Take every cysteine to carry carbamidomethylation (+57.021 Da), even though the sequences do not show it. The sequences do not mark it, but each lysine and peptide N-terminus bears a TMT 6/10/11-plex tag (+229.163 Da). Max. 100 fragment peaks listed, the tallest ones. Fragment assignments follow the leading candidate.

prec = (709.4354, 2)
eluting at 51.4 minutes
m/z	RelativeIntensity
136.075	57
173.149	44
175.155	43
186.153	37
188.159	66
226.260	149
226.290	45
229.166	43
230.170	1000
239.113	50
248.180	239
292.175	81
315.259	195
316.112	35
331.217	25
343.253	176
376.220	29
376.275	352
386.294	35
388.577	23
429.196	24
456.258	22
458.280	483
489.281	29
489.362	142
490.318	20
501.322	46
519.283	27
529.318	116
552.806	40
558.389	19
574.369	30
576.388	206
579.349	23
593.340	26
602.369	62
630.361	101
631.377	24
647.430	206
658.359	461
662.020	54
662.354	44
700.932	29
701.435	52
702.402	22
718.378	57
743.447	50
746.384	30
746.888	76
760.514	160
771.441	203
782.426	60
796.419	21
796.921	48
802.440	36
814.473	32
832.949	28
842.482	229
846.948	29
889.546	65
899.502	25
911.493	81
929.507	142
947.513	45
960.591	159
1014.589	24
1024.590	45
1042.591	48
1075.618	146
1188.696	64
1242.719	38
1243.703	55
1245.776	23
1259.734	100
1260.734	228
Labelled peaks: whole tag = 230.170, a(1) = 315.259, internal DAE = 316.112, b(1) = 343.253, y(1) = 376.275, internal DAEI = 429.196, b(2) = 458.280, y(2) = 489.362, a(3) = 501.322, b(3) = 529.318, y(3)-H2O = 558.389, y(3) = 576.388, a(4) = 630.361, y(4) = 647.430, b(4) = 658.359, parent-NH3^2+ = 700.932, a(5) = 743.447, y(5) = 760.514, b(5) = 771.441, b(6) = 842.482, y(6) = 889.546, b(7)-H2O = 911.493, b(7) = 929.507, y(7) = 960.591, b(8)-H2O = 1024.590, b(8) = 1042.591, y(8) = 1075.618
Interpretation: IDAEIASLK (0.99)
Calculated monoisotopic mass: 1416.8594 Da | Precursor error: -2.2 ppm | Bonds covered: 8 of 8 | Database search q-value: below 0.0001 | Protein match: Coiled-coil domain-containing protein 90B, mitochondrial (CCDC90B, Q9GZT6) | Neutral mass: 1416.856 Da | Stretches of unproven order: none

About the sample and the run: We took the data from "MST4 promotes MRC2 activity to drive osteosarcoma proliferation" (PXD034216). Species sampled: Homo sapiens. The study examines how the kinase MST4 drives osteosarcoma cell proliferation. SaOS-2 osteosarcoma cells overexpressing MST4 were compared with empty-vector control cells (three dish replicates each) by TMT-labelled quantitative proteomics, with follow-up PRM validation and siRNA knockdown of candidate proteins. Sample details: strain: SaOS-2; material: osteosarcoma cells; tmt mix: MST4 overexpression and empty vector control, three replicates each. Digested with trypsin. Instrument and fragmentation method: Orbitrap Fusion, HCD.